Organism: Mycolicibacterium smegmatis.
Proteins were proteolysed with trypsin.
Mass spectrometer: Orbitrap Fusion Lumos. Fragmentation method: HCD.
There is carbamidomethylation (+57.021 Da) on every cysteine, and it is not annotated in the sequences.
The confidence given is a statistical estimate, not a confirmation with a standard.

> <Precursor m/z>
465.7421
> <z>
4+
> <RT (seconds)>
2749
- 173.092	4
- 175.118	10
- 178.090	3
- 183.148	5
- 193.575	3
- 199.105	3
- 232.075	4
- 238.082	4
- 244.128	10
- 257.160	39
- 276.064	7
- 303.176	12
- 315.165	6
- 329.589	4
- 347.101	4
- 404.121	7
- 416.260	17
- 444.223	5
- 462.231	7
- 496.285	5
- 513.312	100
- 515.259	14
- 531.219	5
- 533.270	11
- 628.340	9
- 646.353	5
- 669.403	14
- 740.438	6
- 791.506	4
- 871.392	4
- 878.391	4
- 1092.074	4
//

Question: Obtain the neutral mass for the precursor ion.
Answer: The calculation (m/z − 1.00728) × 4 returns 1858.939 Da.

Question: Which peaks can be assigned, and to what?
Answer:
175.12 → y1
303.18 → y2
416.26 → y3
513.31 → y4
257.16 → y4^2
669.40 → y6
740.44 → y7
173.09 → b2
244.13 → b3
315.17 → b4
462.23 → b5
533.27 → b6
646.35 → b7
496.29 → y4-NH3
444.22 → b5-H2O
515.26 → b6-H2O
628.34 → b7-H2O
232.08 → AC internal
276.06 → CD internal
347.10 → ACD internal
404.12 → CDQ internal

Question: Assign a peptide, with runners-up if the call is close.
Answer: TAAAFALACDQAGVPLQR (0.99)

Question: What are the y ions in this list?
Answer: y1, y2, y3, y4, y6 and y7.